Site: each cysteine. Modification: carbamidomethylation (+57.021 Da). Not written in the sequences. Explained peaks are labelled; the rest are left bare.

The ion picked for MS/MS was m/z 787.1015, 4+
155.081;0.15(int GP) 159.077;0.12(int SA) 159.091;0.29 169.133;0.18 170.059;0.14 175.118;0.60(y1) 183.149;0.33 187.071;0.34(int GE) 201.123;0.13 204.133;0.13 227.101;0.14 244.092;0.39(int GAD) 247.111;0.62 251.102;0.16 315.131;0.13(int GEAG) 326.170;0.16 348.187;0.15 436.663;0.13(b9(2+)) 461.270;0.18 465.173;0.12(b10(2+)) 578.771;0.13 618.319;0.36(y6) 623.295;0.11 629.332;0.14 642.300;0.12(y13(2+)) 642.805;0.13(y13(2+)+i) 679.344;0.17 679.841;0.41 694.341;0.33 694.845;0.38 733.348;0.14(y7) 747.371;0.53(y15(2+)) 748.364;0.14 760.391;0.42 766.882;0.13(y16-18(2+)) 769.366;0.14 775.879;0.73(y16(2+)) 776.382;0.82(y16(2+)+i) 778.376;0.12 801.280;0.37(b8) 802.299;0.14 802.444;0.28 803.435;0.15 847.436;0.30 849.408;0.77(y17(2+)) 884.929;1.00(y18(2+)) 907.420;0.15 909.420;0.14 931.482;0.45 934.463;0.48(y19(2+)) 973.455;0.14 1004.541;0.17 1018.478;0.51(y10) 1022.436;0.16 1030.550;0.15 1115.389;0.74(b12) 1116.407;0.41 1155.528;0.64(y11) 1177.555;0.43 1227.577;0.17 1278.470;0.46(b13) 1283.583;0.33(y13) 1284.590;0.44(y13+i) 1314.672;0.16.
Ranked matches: {"HDGM(+15.99)SAGEAGADYVAFGPIGAHGLDDGSVAER": "high"}
Elemental formula: C132H197N39O49S; Precursor mass error: -2.4 ppm; Bonds covered: 15 of 31; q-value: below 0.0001; Protein: Thiamine-phosphate pyrophosphorylase, putative (SPO2056, Q5LRR9); Protein's organism: Ruegeria pomeroyi

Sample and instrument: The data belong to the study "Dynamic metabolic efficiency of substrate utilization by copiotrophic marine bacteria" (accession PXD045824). The study's record names Alteromonas macleodii and Ruegeria pomeroyi DSS-3. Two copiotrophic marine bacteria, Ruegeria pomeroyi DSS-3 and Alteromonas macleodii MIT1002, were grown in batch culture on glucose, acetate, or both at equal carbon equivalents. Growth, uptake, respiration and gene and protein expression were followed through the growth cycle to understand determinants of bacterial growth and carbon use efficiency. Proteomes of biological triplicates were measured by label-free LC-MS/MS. The sample: strain: DSS-3; material: cells; medium: acetate. Digestion protease: trypsin. Data were collected on Orbitrap Fusion.